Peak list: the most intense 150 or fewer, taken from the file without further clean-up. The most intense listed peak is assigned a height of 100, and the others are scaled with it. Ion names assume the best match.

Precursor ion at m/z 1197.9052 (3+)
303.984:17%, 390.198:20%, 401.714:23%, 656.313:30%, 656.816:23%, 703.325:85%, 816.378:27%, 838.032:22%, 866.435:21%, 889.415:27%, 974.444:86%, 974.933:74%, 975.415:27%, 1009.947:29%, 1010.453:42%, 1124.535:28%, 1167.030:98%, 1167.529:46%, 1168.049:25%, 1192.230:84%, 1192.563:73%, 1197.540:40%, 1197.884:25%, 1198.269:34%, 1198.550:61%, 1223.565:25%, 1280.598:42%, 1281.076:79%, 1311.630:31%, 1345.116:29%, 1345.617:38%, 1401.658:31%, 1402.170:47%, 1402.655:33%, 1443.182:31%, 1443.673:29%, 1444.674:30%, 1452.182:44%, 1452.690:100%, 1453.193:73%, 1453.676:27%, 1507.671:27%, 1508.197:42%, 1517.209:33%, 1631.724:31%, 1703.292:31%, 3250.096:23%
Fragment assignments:
390.198,y3
703.325,y6
1311.630,y12
656.313,y12²⁺
974.444,y19²⁺
1009.947,y20²⁺
1167.030,y23²⁺
1223.565,y24²⁺
1280.598,y25²⁺
1345.116,y26²⁺
1401.658,y27²⁺
1452.182,y28²⁺
1444.674,b29²⁺
1443.182,y28-H2O²⁺
656.816,y12²⁺+i
1010.453,y20²⁺+i
1167.529,y23²⁺+i
1345.617,y26²⁺+i
1402.170,y27²⁺+i
1443.673,y28-H2O²⁺+i
1452.690,y28²⁺+i
1453.193,y28²⁺+2i
Peptide: SVGSTQQTLENISNIAGNGSFSSPSSSHLPSENEK as its M+1 isotope
Estimated confidence: probable
Could also be: none in contention
Calculated monoisotopic mass: 3589.6768 Da | Intensity explained: 52% | Protein: Nuclear factor of activated T-cells 5 (NFAT5, O94916) | Protein's organism: Homo sapiens | Observed mass: 3590.694 Da (M+1 peak) | Order not shown by the fragments: S1-Q7, S13-I15, G17-S23, P24-L29, P30-E32, N33-K35

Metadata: The sample was sourced from Homo sapiens. Sample details: strain: U2OS; treatment: hydroxyurea; time: 2 h; extract: His10-SUMO-2 conjugate purification (denaturing). Digestion of the proteins employed trypsin. Note that fragmentation was by HCD.